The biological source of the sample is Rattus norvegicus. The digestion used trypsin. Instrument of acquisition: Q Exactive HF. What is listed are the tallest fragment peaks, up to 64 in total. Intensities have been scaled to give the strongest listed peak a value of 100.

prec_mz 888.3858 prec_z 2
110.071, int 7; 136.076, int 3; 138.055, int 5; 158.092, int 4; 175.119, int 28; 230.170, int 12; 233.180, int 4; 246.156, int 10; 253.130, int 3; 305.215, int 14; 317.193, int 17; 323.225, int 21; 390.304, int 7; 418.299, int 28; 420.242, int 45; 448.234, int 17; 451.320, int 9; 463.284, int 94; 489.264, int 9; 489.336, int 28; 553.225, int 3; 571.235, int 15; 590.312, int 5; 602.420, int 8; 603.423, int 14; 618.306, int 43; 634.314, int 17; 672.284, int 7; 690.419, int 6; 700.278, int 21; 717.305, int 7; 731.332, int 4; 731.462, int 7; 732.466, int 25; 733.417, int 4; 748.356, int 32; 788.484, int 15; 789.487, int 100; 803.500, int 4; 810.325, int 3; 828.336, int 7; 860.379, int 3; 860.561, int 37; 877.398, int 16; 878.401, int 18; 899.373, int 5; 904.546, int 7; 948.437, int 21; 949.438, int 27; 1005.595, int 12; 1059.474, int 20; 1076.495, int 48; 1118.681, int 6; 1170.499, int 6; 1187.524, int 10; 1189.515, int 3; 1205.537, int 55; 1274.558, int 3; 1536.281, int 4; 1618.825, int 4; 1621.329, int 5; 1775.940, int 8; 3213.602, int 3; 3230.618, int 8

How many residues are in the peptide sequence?
The peptide is 12 residues long.

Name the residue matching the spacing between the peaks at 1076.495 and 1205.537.
The match is glutamate (E): gap 129.042, residue mass 129.043.

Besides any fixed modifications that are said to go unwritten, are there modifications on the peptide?
Yes - a TMTpro tag on the N-terminus and trioxidation on C2.

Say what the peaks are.
ion	m/z
y10	1205.537
y9	1076.495
b1	420.242
y6	748.356
y1	175.119
b3	700.278
y8	948.437
y9-NH3	1059.474
y7 iso1	878.401
y5	634.314
y4	448.234
y3	317.193
y7	877.398
b2	571.235
intact tag	305.215
y10-H2O	1187.524
y2	246.156
a3	672.284
b4	828.336
b5	899.373
y6-NH3	731.332
y1-NH3	158.092
b4-H2O	810.325
y7-NH3	860.379
b2-H2O	553.225

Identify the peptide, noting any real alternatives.
[+304.2071]-DC[+47.9847]EQAENWMAAR (probable, 90%)